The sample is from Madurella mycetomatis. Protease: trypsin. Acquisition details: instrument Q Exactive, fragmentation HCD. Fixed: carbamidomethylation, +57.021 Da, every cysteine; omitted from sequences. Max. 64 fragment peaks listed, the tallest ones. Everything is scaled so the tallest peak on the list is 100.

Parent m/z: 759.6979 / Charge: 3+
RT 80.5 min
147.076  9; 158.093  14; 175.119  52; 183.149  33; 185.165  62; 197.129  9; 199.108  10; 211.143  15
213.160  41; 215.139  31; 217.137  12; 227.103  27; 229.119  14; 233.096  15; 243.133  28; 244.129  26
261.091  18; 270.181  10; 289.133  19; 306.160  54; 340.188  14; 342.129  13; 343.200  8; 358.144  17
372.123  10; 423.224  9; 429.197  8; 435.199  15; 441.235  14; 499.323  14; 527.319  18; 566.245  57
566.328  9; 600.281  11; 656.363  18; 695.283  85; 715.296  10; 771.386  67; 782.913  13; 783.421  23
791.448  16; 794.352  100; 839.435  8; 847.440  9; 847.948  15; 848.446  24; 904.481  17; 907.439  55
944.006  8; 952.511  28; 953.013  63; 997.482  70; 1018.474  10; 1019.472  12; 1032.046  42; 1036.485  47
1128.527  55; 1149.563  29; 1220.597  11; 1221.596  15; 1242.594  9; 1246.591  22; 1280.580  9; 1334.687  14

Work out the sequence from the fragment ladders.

The neutral mass calculated from the precursor m/z 759.6979 and charge 3+ is 2276.072 Da.

y ions in order from the C-terminus, measured from water plus a proton (19.018):
y1 175.119: +156.101 = R
y2 306.160: +131.041 = M
y3 435.199: +129.039 = E
y4 566.245: +131.046 = M
y5 695.283: +129.038 = E
y6 794.352: +99.069 = V
y7 907.439: +113.087 = L/I
y8 1036.485: +129.046 = E
y9 1149.563: +113.078 = L/I
Final y -> MH+: 1127.52 = residues not identified by this step

The b series is read from the N-terminus and starts from a proton (1.007):
b ion 343.200: +342.193 = a gap (could be R + W, in either order)
b ion 527.319: +184.119 = a gap (could be A + L/I, in either order)
b ion 656.363: +129.044 = E
b ion 771.386: +115.023 = D
b ion 997.482: +226.096 = a gap (could be E + P, in either order)
b ion 1128.527: +131.045 = M

Together the steps give [342.193][184.119]ED[226.096]MLELVEMEMR, with each open stretch written as its mass. L stands for leucine or isoleucine, which have the same mass.

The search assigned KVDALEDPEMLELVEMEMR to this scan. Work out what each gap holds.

The gap of 342.193 is KVD, calculated 342.190.
The gap of 184.119 is AL, calculated 184.121.
The gap of 226.096 is PE, calculated 226.095.
Its calculated mass is 2276.074 Da, and the precursor gives 2276.072.

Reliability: 0.99
Peak assignments: [(158.09, "y1-NH3"), (175.12, "y1"), (185.17, "int. LV-CO"), (199.11, "b4-NH3^2+"), (211.14, "b2-NH3"), (213.16, "int. LV"), (215.14, "int. LE-CO"), (227.10, "int. PE"), (229.12, "int. VE"), (233.10, "int. EM-CO"), (243.13, "int. LE"), (261.09, "int. EM"), (289.13, "y2-NH3"), (306.16, "y2"), (342.13, "int. EDP"), (343.20, "b3"), (358.14, "int. PEM"), (429.20, "int. DALE"), (435.20, "y3"), (499.32, "a5"), (527.32, "b5"), (566.25, "y4"), (656.36, "b6"), (695.28, "y5"), (771.39, "b7"), (782.91, "b14-H2O^2+"), (783.42, "b14-H2O^2+ isotope"), (794.35, "y6"), (907.44, "y7"), (997.48, "b9"), (1018.47, "y8-H2O"), (1019.47, "y8-H2O isotope"), (1036.49, "y8"), (1128.53, "b10"), (1149.56, "y9")]